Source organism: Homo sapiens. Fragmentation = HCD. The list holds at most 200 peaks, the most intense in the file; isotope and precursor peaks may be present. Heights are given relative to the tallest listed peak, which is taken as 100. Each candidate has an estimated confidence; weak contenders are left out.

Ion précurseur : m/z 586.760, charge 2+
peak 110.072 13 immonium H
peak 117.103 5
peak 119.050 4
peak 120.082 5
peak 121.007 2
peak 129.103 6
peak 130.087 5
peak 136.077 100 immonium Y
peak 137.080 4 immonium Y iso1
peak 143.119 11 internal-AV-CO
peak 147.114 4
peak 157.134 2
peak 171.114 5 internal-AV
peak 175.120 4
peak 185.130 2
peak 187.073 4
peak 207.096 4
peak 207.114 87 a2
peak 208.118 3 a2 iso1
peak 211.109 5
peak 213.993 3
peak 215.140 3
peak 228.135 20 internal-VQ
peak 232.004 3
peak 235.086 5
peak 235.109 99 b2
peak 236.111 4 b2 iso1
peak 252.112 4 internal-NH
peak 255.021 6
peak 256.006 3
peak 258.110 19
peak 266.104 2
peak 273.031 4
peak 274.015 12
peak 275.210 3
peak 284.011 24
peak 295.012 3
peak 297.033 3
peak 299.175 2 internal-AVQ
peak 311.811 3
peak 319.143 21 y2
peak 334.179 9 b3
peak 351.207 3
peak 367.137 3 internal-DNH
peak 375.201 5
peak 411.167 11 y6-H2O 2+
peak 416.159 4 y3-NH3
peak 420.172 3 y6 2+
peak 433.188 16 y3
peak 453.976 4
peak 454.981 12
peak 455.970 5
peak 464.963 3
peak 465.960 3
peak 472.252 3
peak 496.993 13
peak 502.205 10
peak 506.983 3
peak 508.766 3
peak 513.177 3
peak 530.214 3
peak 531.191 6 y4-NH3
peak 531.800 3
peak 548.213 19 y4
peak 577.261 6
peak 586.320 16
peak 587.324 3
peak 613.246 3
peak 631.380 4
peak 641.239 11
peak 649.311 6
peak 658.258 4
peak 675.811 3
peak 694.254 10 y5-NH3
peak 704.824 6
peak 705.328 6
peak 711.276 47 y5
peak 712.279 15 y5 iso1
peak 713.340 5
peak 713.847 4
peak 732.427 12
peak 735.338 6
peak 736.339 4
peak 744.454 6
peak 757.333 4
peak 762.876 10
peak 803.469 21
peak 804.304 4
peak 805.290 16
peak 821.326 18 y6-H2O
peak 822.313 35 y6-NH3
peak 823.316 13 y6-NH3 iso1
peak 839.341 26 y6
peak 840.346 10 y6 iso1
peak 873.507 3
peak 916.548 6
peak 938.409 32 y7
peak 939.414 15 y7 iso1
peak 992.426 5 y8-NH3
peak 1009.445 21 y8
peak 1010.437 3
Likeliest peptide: YAVQYDNHY - 99%
Modified residues: none; Chemical formula: C54H69N13O17; Matched intensity: 63%; Bond coverage: 7 of 8; Measured neutral mass: 1171.505 Da